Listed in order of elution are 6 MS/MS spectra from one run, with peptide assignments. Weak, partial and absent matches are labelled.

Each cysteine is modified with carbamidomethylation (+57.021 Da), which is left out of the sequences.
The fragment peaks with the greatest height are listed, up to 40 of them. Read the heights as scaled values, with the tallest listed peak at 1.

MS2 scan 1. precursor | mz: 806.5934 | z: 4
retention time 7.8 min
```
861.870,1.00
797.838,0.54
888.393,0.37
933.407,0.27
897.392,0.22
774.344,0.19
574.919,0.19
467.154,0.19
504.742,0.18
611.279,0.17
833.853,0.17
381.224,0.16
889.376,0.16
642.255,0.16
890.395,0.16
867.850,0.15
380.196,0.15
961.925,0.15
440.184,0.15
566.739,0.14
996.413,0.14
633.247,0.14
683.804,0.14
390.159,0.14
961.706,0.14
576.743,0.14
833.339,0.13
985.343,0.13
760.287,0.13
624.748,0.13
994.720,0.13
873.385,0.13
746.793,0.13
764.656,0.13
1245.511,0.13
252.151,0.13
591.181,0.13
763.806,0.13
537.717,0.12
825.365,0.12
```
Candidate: LKTDN[+0.9840]AGDQHGGGGGGGGGAGAAGGGGGGENYDDPHK (low) or LKTDNAGDQ[+0.9840]HGGGGGGGGGAGAAGGGGGGENYDDPHK (very low)
Same sequence; the site is what is uncertain.
Annotation (best match):
m/z 381.224: y3
m/z 611.279: y5
m/z 774.344: y6
m/z 888.393: y7
m/z 1245.511: y12
m/z 994.720: y35+++
m/z 683.804: b15++
m/z 797.838: b19++
m/z 861.870: b21++
m/z 574.919: b21+++
m/z 897.392: b22++

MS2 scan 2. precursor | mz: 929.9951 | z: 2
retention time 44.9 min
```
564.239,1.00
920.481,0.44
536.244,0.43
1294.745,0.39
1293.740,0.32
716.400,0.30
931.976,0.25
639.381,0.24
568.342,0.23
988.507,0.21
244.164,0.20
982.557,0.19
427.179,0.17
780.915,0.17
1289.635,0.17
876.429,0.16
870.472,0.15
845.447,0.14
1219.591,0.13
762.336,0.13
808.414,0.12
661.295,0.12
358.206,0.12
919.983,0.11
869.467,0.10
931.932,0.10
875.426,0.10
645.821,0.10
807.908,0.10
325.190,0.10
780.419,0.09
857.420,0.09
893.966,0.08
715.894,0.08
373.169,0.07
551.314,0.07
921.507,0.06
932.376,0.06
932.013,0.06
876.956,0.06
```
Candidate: APEEHPVLLTEATLNPK (low)
Annotation:
m/z 244.164: y2
m/z 358.206: y3
m/z 427.179: b4
m/z 564.239: b5
m/z 661.295: b6
m/z 808.414: b15++
m/z 536.244: a5

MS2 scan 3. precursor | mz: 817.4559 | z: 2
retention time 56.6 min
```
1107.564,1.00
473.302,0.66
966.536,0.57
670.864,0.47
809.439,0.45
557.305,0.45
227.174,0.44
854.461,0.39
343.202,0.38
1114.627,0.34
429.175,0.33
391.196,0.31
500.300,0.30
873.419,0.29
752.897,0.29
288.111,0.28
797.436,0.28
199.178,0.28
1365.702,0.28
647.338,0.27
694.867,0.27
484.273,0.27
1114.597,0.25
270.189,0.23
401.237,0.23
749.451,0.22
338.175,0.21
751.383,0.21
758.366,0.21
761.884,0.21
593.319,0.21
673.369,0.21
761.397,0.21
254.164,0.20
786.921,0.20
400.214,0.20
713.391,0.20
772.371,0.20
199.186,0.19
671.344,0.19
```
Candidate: no confident match

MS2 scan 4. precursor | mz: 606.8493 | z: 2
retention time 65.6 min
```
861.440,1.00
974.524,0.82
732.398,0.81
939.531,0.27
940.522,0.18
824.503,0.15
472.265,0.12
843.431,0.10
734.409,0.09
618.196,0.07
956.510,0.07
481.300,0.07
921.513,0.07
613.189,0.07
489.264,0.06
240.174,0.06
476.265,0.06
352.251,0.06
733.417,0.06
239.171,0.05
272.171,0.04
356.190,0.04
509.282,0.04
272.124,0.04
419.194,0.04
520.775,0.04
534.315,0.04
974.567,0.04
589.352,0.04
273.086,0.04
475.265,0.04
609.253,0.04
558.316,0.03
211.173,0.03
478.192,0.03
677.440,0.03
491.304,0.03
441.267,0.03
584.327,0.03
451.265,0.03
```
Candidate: [+26.0157]-VLIEGSINSVR (fairly high)
Annotation:
m/z 475.265: y4
m/z 732.398: y7
m/z 861.440: y8
m/z 974.524: y9
m/z 481.300: b4
m/z 843.431: y8-H2O
m/z 956.510: y9-H2O

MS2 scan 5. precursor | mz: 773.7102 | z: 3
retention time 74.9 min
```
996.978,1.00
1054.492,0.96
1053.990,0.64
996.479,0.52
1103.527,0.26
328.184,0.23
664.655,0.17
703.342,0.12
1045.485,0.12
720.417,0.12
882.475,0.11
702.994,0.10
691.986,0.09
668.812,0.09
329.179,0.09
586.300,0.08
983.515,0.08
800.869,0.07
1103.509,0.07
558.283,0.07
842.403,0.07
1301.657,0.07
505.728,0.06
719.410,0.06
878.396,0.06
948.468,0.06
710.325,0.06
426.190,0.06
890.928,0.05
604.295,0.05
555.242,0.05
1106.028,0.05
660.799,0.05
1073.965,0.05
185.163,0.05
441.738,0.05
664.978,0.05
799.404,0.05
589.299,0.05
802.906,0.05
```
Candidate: IVDPNVDEHSVMTYLSQFPK (fairly high)
Annotation:
m/z 719.410: y6
m/z 882.475: y7
m/z 441.738: y7++
m/z 983.515: y8
m/z 890.928: y15++
m/z 996.479: y17++
m/z 664.655: y17+++
m/z 1053.990: y18++
m/z 702.994: y18+++
m/z 1103.527: y19++
m/z 328.184: b3
m/z 668.812: b12++
m/z 800.869: b14++
m/z 589.299: y5-NH3
m/z 1045.485: y18-NH3++
m/z 710.325: b13-H2O++
m/z 185.163: a2
m/z 329.179: internal-LSQ
m/z 555.242: internal-PNVDE
m/z 996.978: y17++ isotope
m/z 1054.492: y18++ isotope

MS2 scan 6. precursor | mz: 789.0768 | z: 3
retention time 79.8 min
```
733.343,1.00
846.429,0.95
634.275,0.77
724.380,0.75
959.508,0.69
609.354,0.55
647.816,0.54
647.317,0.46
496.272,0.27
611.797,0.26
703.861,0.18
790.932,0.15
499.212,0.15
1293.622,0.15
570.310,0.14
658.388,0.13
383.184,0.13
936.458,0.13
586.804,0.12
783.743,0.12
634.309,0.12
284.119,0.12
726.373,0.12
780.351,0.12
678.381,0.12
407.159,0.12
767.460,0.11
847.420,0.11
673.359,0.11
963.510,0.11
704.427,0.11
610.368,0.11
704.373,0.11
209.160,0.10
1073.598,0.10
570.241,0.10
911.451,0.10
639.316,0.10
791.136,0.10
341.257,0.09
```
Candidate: PADVILDPDTANAILLVSEDQR (fairly high)
Annotation:
m/z 634.275: y5
m/z 733.343: y6
m/z 846.429: y7
m/z 959.508: y8
m/z 284.119: b3
m/z 383.184: b4
m/z 496.272: b5
m/z 609.354: b6
m/z 724.380: b7
m/z 936.458: b9
m/z 1293.622: b13
m/z 499.212: internal-PDTAN

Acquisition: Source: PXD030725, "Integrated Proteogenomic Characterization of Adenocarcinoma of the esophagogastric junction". Organism of origin: Homo sapiens. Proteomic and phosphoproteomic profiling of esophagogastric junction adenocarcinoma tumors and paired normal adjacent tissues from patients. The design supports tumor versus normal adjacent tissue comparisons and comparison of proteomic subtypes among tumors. Recorded for this sample: material: esophagogastric junction tissue. Digestion of the proteins employed trypsin. The mass spectrometer used for acquisition was autoflex.